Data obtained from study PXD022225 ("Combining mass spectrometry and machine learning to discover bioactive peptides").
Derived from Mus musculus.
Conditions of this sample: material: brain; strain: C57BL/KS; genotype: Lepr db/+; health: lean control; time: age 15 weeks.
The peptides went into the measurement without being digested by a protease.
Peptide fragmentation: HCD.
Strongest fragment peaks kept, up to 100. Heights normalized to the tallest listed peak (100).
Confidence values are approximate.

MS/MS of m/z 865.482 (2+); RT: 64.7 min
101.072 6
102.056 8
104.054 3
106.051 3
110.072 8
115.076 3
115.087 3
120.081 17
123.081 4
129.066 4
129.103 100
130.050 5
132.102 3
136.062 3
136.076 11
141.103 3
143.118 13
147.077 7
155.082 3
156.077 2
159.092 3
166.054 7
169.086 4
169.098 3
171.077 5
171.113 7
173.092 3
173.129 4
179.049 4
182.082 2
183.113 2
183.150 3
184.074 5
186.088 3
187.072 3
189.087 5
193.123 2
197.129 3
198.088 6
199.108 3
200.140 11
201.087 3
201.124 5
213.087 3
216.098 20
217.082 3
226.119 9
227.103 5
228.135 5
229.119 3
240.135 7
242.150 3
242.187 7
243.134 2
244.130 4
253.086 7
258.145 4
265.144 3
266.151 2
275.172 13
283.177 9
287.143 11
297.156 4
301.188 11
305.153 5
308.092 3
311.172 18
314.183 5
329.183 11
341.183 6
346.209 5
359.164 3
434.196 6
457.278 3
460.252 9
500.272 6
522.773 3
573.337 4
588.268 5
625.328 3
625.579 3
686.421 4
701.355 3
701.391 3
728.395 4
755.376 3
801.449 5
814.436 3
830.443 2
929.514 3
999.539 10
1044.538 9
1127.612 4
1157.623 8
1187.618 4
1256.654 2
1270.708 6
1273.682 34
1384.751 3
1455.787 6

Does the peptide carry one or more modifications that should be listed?
None to report.

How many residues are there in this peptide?
Length: 16 residues.

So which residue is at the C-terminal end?
Glutamine [Q].

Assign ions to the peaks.
101.072 [a2] | 102.056 [imm E] | 120.081 [imm F] | 129.066 [b2] | 130.050 [y1-NH3] | 147.077 [y1] | 198.088 [b3-H2O] | 216.098 [b3] | 258.145 [y2-NH3] | 275.172 [y2] | 301.188 [a4] | 311.172 [b4-H2O] | 314.183 [internal NAK] | 329.183 [b4] | 346.209 [y3] | 457.278 [b5] | 460.252 [y4] | 522.773 [b10++] | 573.337 [y5] | 588.268 [internal PEFVD] | 686.421 [y6] | 701.355 [internal PEFVDI] | 701.391 [y12++] | 728.395 [b14++] | 801.449 [y7] | 830.443 [b8] | 929.514 [b9] | 1044.538 [b10] | 1157.623 [b11] | 1256.654 [y11-NH3] | 1270.708 [b12] | 1273.682 [y11] | 1384.751 [b13] | 1455.787 [b14]

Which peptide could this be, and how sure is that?
GASLKPEFVDIINAKQ
ID confidence: 99%

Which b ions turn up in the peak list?
b2, b3, b4, b5, b8, b9, b10, b11, b12, b13 and b14.

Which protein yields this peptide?
Triosephosphate isomerase (Tpi1, P17751), residues 234 to 249.

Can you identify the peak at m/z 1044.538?
m/z 1044.538 is due to b10, that is, the first 10 residues (GASLKPEFVD), charge 1+.